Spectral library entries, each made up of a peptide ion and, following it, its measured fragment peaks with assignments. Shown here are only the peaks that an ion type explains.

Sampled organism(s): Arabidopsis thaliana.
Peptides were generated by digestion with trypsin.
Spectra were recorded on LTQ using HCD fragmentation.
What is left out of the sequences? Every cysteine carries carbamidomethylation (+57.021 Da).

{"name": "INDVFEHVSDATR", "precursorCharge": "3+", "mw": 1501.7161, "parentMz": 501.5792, "masses": [102.0551,110.0714,120.0808,175.1185,200.1385,228.1335,329.1457,347.2020,393.1976,457.7179,531.2537,549.2619,580.7895,638.3019,648.3308,686.8069,695.3226,785.3878,914.4277,1061.4969], "heights": [16,44,100,35,16,21,26,34,50,12,34,57,15,19,38,18,31,38,25,20], "assignment": ["imm. E","imm. H","imm. F","y(1)","a(2)","b(2)","internal NDV","y(3)","y(7)^2+","y(8)^2+","y(9)^2+","y(5)","y(10)^2+","y(11)^2+","y(6)","y(12)-17^2+","y(12)^2+","y(7)","y(8)","y(9)"]}
How sure: 0.99

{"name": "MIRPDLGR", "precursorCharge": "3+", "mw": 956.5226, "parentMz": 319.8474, "masses": [104.0529,112.0869,158.0917,175.1184,217.1361,232.1396,279.1548,345.2229,348.6912,357.2049,369.1854,413.7467,482.2702,557.3020], "heights": [37,7,11,46,16,10,6,34,6,35,5,100,15,26], "assignment": ["imm. M","imm. R-17","y(1)-17","y(1)","a(2)","y(2)","y(5)^2+","y(3)","y(6)-17^2+","y(6)^2+","internal RPD","y(7)^2+","internal IRPD","y(5)"]}
How sure: 0.99

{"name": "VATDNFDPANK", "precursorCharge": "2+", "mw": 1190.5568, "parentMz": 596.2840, "masses": [120.0807,129.1019,130.0860,143.1176,147.1124,171.1124,261.1553,283.1414,429.2448,544.2746,587.2845,691.3383,805.3814,920.4080,1021.4567], "heights": [42,62,28,49,51,55,25,18,100,16,13,16,15,17,23], "assignment": ["imm. F","y(1)-18","y(1)-17","a(2)","y(1)","b(2)","y(2)","internal PAN","y(4)","y(5)","prec-18^2+","y(6)","y(7)","y(8)","y(9)"]}
How sure: 0.99

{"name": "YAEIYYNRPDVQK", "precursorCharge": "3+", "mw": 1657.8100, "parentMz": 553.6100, "masses": [101.0707,102.0549,129.1019,130.0861,136.0753,147.1123,201.0864,207.1122,215.1383,235.1064,243.1327,257.1587,258.1442,363.1952,364.1482,374.2401,510.2712,586.3156,591.7965,648.3370,703.8521,712.8566,725.3912,748.3749,856.4519,1019.5273,1182.5851], "heights": [3,4,12,6,100,11,9,39,19,20,10,3,5,8,7,5,4,3,10,7,4,8,50,7,3,7,7], "assignment": ["imm. Q","imm. E","y(1)-18","y(1)-17","imm. Y","y(1)","internal AE","a(2)","internal EI-28","b(2)","internal EI","y(2)-18","y(2)-17","y(6)-17^2+","b(3)","y(3)","y(8)^2+","y(5)","y(9)^2+","y(10)^2+","y(11)-18^2+","y(11)^2+","y(6)-17","y(12)^2+","y(7)","y(8)","y(9)"]}
How sure: 0.99

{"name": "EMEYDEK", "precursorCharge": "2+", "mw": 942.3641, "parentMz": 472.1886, "masses": [102.0552,129.1021,130.0860,136.0753,147.1125,258.1439,276.1543,554.2451,683.2869], "heights": [13,68,26,66,100,13,10,7,6], "assignment": ["a(1)","y(1)-18","y(1)-17","imm. Y","y(1)","y(2)-18","y(2)","y(4)","y(5)"]}
How sure: 0.95